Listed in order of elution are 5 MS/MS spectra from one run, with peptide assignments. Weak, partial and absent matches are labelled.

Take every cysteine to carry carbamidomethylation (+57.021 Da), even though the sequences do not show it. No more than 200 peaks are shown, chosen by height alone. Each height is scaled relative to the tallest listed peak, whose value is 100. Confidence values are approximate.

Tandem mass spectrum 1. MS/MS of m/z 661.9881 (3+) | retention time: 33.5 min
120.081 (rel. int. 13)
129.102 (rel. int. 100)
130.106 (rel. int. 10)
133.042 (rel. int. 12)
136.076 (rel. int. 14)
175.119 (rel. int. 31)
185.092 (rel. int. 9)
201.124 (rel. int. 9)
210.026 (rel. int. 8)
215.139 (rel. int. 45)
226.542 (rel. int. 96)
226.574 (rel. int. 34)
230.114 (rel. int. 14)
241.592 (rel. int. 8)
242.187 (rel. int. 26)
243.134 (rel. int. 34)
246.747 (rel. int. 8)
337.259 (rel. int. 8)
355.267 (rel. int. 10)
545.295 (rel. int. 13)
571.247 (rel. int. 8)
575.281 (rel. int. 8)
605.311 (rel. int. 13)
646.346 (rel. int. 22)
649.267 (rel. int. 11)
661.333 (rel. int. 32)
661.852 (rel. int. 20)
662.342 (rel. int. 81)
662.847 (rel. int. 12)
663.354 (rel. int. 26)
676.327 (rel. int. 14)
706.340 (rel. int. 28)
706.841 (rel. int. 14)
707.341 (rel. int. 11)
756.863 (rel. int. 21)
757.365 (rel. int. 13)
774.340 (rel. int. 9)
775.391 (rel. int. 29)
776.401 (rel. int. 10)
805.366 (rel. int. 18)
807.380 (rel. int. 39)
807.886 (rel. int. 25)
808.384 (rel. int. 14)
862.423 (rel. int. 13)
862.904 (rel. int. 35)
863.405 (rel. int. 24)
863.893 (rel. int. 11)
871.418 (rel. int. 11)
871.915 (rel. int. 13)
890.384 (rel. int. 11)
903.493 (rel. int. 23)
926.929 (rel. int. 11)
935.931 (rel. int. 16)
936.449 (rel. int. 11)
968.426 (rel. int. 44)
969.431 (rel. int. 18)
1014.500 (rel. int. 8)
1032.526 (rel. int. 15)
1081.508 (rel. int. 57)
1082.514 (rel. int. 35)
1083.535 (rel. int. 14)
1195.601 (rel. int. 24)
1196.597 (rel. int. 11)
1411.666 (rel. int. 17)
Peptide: IEQTTSEYEKETLQER
Confidence: firm
Also possible: -
Assigned peaks:
y1: 175.119
y4: 545.295
y5: 646.346
y6: 775.391
y7: 903.493
y8: 1032.526
y9: 1195.601
y11: 1411.666
y11^2: 706.340
y12^2: 756.863
y13^2: 807.380
y14^2: 871.418
y15^2: 935.931
b2: 243.134
y8-H2O: 1014.500
y14-H2O^2: 862.423
y14-NH3^2: 862.904
y15-H2O^2: 926.929
a2: 215.139
QT internal: 230.114
imm. Y: 136.076
y11^2 M+1: 706.841
y11^2 M+2: 707.341
y12^2 M+1: 757.365
y6 M+1: 776.401
y13^2 M+1: 807.886
y13^2 M+2: 808.384
y14-NH3^2 M+1: 863.405
y14^2 M+1: 871.915
y9 M+1: 1196.597

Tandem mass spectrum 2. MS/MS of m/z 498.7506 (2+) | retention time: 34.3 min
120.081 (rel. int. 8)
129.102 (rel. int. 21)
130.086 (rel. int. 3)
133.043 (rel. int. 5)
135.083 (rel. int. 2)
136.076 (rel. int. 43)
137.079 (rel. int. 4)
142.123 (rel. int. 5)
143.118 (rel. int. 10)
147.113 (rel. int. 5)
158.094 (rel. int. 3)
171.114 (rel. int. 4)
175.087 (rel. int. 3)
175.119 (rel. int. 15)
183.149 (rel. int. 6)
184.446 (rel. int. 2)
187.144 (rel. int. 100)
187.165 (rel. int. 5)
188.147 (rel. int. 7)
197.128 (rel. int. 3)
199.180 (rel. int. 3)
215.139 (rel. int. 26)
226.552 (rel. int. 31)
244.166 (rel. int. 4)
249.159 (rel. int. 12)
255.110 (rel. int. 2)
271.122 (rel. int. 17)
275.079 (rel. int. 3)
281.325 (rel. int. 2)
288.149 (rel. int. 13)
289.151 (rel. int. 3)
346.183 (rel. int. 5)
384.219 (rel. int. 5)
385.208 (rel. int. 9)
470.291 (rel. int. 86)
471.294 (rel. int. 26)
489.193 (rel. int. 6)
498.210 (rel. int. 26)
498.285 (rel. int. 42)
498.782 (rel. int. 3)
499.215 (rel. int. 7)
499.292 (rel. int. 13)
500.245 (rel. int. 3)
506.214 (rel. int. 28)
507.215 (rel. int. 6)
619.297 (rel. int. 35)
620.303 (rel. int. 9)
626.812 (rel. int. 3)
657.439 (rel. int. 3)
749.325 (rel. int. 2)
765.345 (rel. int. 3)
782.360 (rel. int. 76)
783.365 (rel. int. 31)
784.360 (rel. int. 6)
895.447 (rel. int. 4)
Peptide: TLYLCNGR
Confidence: firm
Also possible: -
Assigned peaks:
y1: 175.119
y3: 346.183
y4: 506.214
y5: 619.297
y6: 782.360
y7: 895.447
b2: 215.139
y1-NH3: 158.094
b2-H2O: 197.128
a2: 187.144
CN internal: 275.079
imm. C(cam): 133.043
imm. Y: 136.076
imm. Y M+1: 137.079
a2 M+1: 188.147
y4 M+1: 507.215
y5 M+1: 620.303
y6 M+1: 783.365

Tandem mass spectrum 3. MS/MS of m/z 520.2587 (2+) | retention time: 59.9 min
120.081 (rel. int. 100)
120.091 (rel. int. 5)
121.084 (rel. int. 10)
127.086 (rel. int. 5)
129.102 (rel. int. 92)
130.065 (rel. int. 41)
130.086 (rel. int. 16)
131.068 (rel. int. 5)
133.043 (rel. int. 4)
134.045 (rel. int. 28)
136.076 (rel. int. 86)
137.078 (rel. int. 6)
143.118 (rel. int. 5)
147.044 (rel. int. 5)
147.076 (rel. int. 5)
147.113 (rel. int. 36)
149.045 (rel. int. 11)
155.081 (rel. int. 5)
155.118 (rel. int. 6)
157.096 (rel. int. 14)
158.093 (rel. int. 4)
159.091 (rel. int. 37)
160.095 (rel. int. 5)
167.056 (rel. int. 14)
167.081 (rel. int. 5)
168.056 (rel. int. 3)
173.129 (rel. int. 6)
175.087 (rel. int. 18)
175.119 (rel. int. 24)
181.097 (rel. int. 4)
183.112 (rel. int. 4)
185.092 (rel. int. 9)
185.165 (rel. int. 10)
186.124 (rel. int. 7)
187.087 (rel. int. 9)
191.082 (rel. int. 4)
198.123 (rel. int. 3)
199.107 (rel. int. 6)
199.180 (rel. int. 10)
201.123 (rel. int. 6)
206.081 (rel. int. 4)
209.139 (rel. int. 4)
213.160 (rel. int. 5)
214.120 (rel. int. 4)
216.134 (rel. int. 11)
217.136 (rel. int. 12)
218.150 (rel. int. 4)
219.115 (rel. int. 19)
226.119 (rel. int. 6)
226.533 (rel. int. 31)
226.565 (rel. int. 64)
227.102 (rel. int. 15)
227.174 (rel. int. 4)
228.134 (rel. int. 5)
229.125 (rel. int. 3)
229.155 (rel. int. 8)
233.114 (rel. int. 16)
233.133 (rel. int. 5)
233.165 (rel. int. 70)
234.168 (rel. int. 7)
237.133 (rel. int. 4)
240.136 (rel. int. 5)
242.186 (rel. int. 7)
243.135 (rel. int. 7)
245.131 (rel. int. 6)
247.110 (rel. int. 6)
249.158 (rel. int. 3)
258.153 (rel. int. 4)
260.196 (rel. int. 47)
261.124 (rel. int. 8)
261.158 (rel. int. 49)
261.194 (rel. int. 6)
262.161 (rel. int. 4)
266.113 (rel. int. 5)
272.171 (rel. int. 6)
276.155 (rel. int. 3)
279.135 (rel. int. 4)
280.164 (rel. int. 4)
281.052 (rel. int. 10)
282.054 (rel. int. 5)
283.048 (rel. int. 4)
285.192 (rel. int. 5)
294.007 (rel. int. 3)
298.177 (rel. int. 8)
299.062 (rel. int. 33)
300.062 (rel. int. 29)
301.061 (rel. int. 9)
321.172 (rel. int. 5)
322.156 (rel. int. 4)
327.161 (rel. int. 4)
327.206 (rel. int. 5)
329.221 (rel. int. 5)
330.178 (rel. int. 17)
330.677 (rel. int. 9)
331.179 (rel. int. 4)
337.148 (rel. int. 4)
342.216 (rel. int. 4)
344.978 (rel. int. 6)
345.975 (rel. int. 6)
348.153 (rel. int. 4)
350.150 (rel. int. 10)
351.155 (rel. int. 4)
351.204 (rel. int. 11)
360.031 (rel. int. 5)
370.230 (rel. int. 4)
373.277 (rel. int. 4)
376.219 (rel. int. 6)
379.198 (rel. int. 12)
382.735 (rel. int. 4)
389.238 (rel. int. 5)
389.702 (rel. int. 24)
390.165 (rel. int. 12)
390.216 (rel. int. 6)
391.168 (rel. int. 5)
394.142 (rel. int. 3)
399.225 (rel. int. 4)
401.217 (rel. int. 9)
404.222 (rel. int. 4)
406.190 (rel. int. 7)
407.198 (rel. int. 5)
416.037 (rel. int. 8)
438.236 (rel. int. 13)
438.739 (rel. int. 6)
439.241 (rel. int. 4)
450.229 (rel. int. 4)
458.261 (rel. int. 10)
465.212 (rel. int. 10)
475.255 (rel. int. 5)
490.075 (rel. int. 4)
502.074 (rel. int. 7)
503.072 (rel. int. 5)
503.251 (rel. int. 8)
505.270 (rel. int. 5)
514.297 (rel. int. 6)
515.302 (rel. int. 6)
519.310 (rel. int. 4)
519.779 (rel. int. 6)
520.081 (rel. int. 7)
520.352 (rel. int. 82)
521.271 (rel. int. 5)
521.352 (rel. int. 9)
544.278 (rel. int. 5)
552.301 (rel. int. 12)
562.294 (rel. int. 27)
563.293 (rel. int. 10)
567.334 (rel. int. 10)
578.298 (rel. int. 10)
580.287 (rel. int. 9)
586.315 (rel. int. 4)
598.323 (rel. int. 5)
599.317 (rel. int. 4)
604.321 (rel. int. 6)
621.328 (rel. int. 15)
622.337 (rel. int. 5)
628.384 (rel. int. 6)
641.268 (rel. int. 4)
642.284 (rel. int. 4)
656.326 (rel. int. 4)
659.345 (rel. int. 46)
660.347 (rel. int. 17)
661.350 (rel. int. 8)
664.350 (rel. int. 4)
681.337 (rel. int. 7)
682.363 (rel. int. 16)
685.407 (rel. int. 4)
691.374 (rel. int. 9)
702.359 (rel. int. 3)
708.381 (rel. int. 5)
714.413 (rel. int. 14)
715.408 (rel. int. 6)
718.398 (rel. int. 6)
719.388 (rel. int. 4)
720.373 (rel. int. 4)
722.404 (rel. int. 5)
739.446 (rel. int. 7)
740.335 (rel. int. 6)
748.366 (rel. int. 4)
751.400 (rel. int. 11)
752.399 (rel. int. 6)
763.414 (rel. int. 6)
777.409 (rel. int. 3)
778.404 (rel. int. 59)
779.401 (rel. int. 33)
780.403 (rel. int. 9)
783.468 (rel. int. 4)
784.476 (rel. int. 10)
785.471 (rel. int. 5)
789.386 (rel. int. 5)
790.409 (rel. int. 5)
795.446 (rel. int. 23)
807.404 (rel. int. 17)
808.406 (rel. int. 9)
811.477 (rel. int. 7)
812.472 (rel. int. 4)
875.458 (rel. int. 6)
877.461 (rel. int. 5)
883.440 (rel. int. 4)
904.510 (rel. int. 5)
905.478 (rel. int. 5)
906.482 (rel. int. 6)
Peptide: SKLEYWVD
Confidence: tentative
Also possible: -
Assigned peaks:
y1: 134.045
y2: 233.114
b2: 216.134
b3: 329.221
b4: 458.261
b5: 621.328
b6: 807.404
b7: 906.482
b2-H2O: 198.123
b2-NH3: 199.107
b6-H2O: 789.386
imm. Y: 136.076
imm. W: 159.091
imm. Y M+1: 137.078
imm. W M+1: 160.095
b5 M+1: 622.337
b6 M+1: 808.406

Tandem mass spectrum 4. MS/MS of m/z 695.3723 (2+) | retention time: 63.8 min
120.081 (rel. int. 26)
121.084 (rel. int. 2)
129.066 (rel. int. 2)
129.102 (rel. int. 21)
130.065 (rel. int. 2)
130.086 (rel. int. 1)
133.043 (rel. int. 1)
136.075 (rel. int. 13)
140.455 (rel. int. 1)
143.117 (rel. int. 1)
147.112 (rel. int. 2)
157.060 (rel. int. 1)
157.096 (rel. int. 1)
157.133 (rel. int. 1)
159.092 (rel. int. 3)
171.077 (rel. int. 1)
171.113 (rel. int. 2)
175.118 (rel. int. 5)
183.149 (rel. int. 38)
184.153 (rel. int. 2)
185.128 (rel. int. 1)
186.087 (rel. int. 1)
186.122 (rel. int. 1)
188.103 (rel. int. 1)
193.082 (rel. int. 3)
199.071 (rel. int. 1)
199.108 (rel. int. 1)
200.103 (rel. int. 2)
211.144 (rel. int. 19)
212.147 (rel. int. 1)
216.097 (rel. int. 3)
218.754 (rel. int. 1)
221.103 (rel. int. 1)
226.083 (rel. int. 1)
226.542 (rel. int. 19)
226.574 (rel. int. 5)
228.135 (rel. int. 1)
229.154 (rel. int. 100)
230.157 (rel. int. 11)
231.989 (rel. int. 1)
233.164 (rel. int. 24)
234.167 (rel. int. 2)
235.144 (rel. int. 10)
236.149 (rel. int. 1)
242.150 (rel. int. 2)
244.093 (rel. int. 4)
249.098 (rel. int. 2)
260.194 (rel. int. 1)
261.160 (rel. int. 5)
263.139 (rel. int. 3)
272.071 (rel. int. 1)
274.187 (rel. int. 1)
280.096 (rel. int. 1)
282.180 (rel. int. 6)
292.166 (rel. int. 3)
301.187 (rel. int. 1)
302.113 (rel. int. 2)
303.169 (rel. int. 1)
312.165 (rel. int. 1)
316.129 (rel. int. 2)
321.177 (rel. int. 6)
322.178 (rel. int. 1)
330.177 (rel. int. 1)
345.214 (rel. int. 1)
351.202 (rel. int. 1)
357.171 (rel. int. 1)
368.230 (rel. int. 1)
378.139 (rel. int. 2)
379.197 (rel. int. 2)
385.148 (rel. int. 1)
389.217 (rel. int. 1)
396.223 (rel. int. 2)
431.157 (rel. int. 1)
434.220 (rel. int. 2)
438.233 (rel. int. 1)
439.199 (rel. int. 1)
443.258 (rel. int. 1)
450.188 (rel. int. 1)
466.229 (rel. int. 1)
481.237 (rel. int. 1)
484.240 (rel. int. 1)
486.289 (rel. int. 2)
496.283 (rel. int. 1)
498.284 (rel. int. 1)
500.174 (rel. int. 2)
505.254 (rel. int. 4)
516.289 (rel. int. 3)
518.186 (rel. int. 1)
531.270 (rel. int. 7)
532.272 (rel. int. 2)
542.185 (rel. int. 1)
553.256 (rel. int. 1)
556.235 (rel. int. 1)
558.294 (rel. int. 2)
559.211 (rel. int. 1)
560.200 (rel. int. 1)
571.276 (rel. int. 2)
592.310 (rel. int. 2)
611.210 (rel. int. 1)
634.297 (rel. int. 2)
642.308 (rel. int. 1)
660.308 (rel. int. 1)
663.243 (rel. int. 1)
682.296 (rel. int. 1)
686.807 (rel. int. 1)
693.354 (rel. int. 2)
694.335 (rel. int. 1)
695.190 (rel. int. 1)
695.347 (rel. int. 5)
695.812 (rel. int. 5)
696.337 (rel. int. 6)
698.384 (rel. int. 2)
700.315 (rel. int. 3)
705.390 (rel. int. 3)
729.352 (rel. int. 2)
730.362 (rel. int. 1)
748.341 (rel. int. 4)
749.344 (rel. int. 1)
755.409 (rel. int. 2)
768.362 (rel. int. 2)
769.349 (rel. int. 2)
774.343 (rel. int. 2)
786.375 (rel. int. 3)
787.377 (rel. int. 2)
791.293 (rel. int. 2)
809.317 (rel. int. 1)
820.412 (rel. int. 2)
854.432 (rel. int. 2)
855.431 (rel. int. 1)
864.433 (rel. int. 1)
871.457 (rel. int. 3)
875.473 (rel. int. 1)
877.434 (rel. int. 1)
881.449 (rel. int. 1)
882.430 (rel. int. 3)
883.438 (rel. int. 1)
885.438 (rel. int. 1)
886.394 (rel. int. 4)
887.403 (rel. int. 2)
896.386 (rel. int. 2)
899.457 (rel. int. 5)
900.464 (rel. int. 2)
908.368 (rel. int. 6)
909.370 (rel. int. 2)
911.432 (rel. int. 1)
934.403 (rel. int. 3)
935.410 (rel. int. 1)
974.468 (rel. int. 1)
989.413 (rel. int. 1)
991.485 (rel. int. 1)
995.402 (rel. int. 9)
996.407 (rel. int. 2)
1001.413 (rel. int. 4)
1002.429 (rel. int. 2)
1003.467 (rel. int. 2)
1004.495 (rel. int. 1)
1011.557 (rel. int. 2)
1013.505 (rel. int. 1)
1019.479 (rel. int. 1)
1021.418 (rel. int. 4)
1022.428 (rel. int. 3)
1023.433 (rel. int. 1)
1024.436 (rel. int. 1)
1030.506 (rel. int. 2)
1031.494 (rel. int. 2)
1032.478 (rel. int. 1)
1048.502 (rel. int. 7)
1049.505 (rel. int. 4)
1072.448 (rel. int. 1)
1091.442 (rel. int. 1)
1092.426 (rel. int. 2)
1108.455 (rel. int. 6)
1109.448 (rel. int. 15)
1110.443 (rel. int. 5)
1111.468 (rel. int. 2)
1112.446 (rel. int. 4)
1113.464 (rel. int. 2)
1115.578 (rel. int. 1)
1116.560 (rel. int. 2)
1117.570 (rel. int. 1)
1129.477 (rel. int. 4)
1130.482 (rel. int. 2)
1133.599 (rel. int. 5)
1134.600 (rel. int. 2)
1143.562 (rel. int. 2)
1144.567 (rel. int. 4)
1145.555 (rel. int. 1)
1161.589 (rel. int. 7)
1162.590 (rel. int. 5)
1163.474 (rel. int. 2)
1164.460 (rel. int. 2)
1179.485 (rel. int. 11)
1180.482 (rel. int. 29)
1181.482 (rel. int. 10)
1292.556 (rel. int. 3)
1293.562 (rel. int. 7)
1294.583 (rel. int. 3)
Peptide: YVGSGKLDGNGIPL
Confidence: firm
Also possible: -
Assigned peaks:
y2: 229.154
b2: 263.139
b6: 592.310
b7: 705.390
b8: 820.412
b9: 877.434
b10: 991.485
b11: 1048.502
b12: 1161.589
y2-H2O: 211.144
y5-NH3: 496.283
b10-NH3: 974.468
b11-H2O: 1030.506
b12-H2O: 1143.562
b12-NH3: 1144.567
a2: 235.144
a3: 292.166
a12: 1133.599
GSGK internal: 330.177
imm. Y: 136.075
y2-H2O M+1: 212.147
y2 M+1: 230.157
a2 M+1: 236.149
b11 M+1: 1049.505
a12 M+1: 1134.600
b12 M+1: 1162.590

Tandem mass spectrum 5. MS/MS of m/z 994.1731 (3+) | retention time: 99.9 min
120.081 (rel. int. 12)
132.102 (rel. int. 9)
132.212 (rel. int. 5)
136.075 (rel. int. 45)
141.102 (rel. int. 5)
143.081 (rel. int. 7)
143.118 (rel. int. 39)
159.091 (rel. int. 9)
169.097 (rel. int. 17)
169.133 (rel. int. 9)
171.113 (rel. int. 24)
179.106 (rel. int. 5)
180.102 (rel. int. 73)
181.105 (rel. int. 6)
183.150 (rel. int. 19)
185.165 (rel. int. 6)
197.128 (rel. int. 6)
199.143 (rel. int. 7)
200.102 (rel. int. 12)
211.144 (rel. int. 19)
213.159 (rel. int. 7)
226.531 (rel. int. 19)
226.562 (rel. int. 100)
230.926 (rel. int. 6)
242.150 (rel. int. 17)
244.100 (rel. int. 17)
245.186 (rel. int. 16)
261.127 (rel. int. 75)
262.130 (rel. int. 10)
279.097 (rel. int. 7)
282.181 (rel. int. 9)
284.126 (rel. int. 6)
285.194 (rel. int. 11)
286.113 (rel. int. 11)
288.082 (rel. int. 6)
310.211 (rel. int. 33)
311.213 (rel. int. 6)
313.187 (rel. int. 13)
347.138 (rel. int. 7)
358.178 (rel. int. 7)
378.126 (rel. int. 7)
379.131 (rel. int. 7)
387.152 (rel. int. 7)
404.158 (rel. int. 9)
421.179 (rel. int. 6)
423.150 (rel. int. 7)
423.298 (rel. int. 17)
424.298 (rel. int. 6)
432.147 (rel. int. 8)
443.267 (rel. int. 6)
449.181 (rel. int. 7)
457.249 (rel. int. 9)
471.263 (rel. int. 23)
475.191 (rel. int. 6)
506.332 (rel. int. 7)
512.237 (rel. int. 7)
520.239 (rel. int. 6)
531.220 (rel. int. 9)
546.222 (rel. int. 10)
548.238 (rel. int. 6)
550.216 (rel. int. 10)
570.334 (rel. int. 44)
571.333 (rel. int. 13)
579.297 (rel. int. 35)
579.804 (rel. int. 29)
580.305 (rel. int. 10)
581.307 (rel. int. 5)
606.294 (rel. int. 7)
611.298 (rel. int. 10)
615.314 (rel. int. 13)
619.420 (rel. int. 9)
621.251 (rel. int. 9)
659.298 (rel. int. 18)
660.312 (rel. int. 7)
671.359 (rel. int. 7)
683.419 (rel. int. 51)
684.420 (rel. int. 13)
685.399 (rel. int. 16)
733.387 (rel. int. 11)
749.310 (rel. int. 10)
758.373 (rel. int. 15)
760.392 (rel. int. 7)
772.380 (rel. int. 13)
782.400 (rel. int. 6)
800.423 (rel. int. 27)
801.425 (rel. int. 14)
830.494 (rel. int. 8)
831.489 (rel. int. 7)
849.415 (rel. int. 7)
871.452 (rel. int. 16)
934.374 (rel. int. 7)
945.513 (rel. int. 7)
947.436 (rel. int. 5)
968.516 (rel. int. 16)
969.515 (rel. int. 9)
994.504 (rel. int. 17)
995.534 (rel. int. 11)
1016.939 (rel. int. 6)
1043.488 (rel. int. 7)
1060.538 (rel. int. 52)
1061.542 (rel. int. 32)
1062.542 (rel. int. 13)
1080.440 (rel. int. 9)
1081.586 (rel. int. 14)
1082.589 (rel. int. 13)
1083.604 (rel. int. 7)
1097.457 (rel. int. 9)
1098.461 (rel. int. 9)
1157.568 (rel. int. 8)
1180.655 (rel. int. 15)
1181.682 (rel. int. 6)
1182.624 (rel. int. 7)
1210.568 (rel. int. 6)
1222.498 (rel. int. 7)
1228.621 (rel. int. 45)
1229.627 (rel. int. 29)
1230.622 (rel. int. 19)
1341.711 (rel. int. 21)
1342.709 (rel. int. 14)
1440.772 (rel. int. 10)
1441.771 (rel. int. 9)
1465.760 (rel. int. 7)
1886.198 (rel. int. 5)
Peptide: IM[+15.9949]PIVIFDDPALVGGNGYVGDDYVAAGII
Confidence: good
Also possible: -
Assigned peaks:
y1: 132.102
y2: 245.186
b2: 261.127
b3: 358.178
b4: 471.263
b5: 570.334
b6: 683.419
b7: 830.494
b8: 945.513
b9: 1060.538
b11: 1228.621
b12: 1341.711
b13: 1440.772
b2-CH4SO: 197.128
b5-CH4SO: 506.332
b6-CH4SO: 619.420
a4: 443.267
AAG internal: 200.102
VAA internal: 242.150
PAL internal: 282.181
DPA internal: 284.126
GGNG internal: 286.113
GDD internal: 288.082
PIV internal: 310.211
AAGI internal: 313.187
VGDD internal: 387.152
PIVI internal: 423.298
M[+15.9949]PIV internal: 457.249
imm. F: 120.081
imm. Y: 136.075
b2 M+1: 262.130
PIV internal M+1: 311.213
PIVI internal M+1: 424.298
b5 M+1: 571.333
b6 M+1: 684.420
b9 M+1: 1061.542
b9 M+2: 1062.542
b11 M+1: 1229.627
b11 M+2: 1230.622
b12 M+1: 1342.709
b13 M+1: 1441.771

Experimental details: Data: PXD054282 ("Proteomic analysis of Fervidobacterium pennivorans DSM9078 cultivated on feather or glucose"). The biological source of the sample is Fervidobacterium pennivorans DSM 9078. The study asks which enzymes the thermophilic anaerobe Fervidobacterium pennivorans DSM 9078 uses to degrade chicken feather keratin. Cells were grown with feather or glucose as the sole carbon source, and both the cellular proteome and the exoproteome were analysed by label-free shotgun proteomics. Conditions of this sample: strain: DSM 9078; genome: CP003260. Digested with trypsin. The data come from Orbitrap Exploris 480.